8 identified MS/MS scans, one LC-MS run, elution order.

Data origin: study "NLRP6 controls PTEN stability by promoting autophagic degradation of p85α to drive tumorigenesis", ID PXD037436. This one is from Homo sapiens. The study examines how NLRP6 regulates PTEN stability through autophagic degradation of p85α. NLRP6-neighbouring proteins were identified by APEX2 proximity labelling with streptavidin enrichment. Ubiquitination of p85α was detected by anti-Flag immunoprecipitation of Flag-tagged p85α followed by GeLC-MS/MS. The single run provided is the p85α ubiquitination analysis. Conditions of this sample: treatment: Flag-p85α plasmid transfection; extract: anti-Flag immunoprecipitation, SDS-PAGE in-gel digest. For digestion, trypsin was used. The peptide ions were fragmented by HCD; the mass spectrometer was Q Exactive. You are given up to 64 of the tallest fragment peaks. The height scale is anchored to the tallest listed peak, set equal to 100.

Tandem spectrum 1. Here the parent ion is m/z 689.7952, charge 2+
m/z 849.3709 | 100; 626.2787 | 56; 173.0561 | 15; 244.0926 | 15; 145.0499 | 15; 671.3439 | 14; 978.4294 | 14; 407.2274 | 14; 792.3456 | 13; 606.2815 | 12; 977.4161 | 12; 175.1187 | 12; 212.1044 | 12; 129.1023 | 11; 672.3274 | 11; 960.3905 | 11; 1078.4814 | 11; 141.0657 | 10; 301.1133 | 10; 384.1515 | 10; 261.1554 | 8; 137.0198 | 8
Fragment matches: 173.0561 (b2); 175.1187 (y1); 244.0926 (b3); 301.1133 (b4); 384.1515 (b5-H2O); 606.2815 (y5); 792.3456 (y7); 849.3709 (y8); 960.3905 (y9-NH3); 977.4161 (y9); 1078.4814 (y10)
Best candidate: DGAGTQGGEESQSR (confidence 99%)
Mods: none
Molecular formula: C51H83N19O26
Mass error: +0.1 ppm
Protein match: E3 ubiquitin-protein ligase TRIM56 (TRIM56, Q9BRZ2)
Taxon: Homo sapiens

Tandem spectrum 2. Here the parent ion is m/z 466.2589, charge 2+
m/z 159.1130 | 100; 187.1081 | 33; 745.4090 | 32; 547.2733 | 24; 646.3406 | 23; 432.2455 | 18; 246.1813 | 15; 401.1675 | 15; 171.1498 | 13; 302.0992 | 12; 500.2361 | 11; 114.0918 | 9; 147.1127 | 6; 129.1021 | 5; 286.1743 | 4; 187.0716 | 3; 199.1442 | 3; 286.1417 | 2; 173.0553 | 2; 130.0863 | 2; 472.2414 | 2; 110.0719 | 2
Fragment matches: 129.1021 (y1-H2O); 130.0863 (y1-NH3); 147.1127 (y1); 159.1130 (a2); 171.1498 (internal VV-CO); 187.1081 (b2); 199.1442 (internal VV); 286.1743 (b3); 500.2361 (internal EEIQ); 646.3406 (y5); 745.4090 (y6)
Best candidate: SVVEEIQK (confidence 90%)
Mods: none
Molecular formula: C40H70N10O15
Mass error: +1.1 ppm
Protein match: FYVE, RhoGEF and PH domain-containing protein 4 (FGD4, Q96M96)
Taxon: Homo sapiens

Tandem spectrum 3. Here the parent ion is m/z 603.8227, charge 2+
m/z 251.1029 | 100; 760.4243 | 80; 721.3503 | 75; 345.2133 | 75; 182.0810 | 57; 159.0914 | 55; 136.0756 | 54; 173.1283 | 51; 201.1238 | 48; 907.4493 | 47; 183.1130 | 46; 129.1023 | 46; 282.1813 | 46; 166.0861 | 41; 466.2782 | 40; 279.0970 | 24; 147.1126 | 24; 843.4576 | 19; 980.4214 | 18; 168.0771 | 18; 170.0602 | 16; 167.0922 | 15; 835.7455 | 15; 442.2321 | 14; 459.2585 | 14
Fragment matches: 129.1023 (y1-H2O); 147.1126 (y1); 173.1283 (a2); 183.1130 (b2-H2O); 201.1238 (b2); 282.1813 (b3-H2O); 345.2133 (y3); 442.2321 (y4-NH3); 459.2585 (y4); 760.4243 (y7); 843.4576 (y8-CH4SO); 907.4493 (y8)
Best candidate: VTVM[+15.9949]STINPTK (confidence 99%)
Mods: oxidation on M4
Molecular formula: C51H91N13O18S
Mass error: -1.4 ppm
Protein match: Serine/threonine-protein kinase PRP4 homolog (PRP4K, Q13523)
Taxon: Homo sapiens

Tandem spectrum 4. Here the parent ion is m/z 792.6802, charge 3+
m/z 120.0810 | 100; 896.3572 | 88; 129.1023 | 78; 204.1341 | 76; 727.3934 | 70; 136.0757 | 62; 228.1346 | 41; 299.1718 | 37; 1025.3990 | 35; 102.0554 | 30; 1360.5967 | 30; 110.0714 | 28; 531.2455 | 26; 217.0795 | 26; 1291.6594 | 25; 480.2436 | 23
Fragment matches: 102.0554 (imm. E); 120.0810 (imm. F); 129.1023 (y1-H2O); 204.1341 (y2); 217.0795 (internal SE); 480.2436 (y4); 727.3934 (b6); 896.3572 (y8); 1025.3990 (y9)
Best candidate: KLVEEQFSSSSEEGDEDFEGK (confidence 90%)
Mods: none
Molecular formula: C100H150N24O43
Mass error: -4.2 ppm
Protein match: NF-X1-type zinc finger protein NFXL1 (NFXL1, Q6ZNB6)
Taxon: Homo sapiens

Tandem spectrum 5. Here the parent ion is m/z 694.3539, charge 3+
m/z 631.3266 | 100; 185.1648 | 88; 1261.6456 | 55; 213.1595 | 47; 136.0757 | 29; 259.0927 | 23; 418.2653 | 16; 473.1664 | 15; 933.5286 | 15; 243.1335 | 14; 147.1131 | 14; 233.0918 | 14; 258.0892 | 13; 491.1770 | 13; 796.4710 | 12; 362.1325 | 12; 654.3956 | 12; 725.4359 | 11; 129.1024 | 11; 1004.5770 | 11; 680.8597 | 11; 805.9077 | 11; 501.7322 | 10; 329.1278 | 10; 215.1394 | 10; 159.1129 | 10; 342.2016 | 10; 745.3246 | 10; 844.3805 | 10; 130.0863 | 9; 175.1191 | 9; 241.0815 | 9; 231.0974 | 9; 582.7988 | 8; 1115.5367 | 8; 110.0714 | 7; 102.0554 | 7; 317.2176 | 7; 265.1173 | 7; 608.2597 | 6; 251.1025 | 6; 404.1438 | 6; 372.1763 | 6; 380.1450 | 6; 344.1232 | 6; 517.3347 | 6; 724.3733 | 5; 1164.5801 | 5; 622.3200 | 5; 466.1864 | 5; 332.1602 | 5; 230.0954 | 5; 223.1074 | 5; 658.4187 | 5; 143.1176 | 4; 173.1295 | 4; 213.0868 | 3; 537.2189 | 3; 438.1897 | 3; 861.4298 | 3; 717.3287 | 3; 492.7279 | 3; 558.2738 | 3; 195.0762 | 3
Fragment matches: 102.0554 (imm. E); 110.0714 (imm. H); 129.1024 (y1-H2O); 130.0863 (y1-NH3); 136.0757 (imm. Y); 147.1131 (y1); 159.1129 (y3²⁺); 185.1648 (a2); 213.1595 (b2); 215.1394 (internal LE-CO); 223.1074 (internal YS-CO); 230.0954 (internal PC[+57.0215]-CO); 231.0974 (internal EE-CO); 233.0918 (internal YS-H2O); 241.0815 (internal EE-H2O); 243.1335 (internal LE); 251.1025 (internal YS); 258.0892 (internal PC[+57.0215]); 259.0927 (internal EE); 317.2176 (y3); 329.1278 (internal PC[+57.0215]A); 342.2016 (b3); 362.1325 (internal EYS-H2O); 372.1763 (internal LEE); 380.1450 (internal EYS); 418.2653 (y4); 466.1864 (internal PC[+57.0215]AH); 517.3347 (y5); 582.7988 (y11²⁺); 608.2597 (internal PC[+57.0215]AHAA); 622.3200 (y12-H2O²⁺); 631.3266 (y12²⁺); 654.3956 (y6); 680.8597 (y13²⁺); 724.3733 (y14²⁺); 725.4359 (y7); 796.4710 (y8); 805.9077 (y15²⁺); 861.4298 (y16-H2O²⁺); 933.5286 (y9); 1164.5801 (y11); 1261.6456 (y12)
Best candidate: VLEEYSVPC[+57.0215]AHAAHVTGLK (confidence 99%)
Mods: carbamidomethylation on C9
Molecular formula: C92H145N25O28S
Mass error: -0.6 ppm
Protein match: tRNA (34-2'-O)-methyltransferase regulator WDR6 (WDR6, Q9NNW5)
Taxon: Homo sapiens

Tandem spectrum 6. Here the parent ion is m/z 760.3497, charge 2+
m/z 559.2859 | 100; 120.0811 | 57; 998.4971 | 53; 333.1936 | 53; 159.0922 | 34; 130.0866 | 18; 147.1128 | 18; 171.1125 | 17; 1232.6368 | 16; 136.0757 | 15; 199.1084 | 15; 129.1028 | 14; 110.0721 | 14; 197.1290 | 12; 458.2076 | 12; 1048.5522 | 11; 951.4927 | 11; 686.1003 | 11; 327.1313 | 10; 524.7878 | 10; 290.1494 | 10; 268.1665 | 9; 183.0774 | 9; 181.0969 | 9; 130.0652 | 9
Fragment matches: 129.1028 (y1-H2O); 130.0866 (y1-NH3); 147.1128 (y1); 159.0922 (imm. W); 171.1125 (b2); 327.1313 (internal PND); 333.1936 (y2); 458.2076 (b5-CH4SO); 559.2859 (y4); 998.4971 (y8)
Best candidate: GIGM[+15.9949]M[+15.9949]PNDIPEWK (confidence 90%)
Mods: oxidation on M4 and oxidation on M5
Molecular formula: C66H102N16O21S2
Mass error: +0.1 ppm
Protein match: ATP-dependent RNA helicase DHX8 (DHX8, Q14562)
Taxon: Homo sapiens

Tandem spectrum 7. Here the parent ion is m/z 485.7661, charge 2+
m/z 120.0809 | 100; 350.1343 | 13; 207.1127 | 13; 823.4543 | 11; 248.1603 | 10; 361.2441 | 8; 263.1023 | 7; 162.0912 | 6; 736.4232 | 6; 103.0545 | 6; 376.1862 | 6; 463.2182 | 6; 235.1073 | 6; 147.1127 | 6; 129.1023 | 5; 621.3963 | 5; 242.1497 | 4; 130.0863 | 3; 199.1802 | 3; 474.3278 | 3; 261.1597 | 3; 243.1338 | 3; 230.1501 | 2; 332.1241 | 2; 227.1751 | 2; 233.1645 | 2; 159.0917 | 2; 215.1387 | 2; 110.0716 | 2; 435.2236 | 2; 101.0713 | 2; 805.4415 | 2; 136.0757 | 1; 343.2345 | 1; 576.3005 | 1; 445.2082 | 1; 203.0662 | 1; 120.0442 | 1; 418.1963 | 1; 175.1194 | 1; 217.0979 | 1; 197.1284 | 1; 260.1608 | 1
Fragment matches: 120.0809 (imm. F); 129.1023 (y1-H2O); 130.0863 (y1-NH3); 147.1127 (y1); 197.1284 (internal LT-H2O); 199.1802 (internal LL-CO); 203.0662 (internal SD); 207.1127 (a2); 215.1387 (internal LT); 217.0979 (b2-H2O); 227.1751 (internal LL); 230.1501 (y2-H2O); 233.1645 (internal FL-CO); 235.1073 (b2); 248.1603 (y2); 261.1597 (internal FL); 263.1023 (internal DF); 332.1241 (b3-H2O); 343.2345 (y3-H2O); 350.1343 (b3); 361.2441 (y3); 376.1862 (internal DFL); 463.2182 (internal SDFL); 474.3278 (y4); 621.3963 (y5); 736.4232 (y6); 805.4415 (y7-H2O); 823.4543 (y7)
Best candidate: FSDFLLTK (confidence 99%)
Mods: none
Molecular formula: C47H71N9O13
Mass error: +0.5 ppm
Protein match: 3'-5' RNA helicase YTHDC2 (YTHDC2, Q9H6S0)
Taxon: Homo sapiens

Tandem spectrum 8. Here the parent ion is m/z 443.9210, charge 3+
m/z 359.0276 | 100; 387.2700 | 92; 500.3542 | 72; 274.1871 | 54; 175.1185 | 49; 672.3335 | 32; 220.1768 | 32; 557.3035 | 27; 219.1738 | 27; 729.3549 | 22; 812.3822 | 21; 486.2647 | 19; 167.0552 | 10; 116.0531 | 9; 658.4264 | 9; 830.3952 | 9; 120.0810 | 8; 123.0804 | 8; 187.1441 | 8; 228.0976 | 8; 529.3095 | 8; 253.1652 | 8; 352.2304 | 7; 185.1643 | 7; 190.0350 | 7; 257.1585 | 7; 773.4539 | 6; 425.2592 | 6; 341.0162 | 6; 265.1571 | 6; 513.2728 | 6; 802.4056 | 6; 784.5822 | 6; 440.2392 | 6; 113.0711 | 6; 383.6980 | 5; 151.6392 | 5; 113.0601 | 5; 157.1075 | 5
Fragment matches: 157.1075 (y1-H2O); 175.1185 (y1); 257.1585 (y2-NH3); 274.1871 (y2); 387.2700 (y3); 500.3542 (y4); 802.4056 (a9); 812.3822 (b9-H2O); 830.3952 (b9)
Best candidate: ADKGTGSNVILVR (confidence 90%)
Mods: none
Molecular formula: C56H100N18O19
Mass error: -0.0 ppm
Protein match: Low-density lipoprotein receptor-related protein 4 (LRP4, O75096)
Taxon: Homo sapiens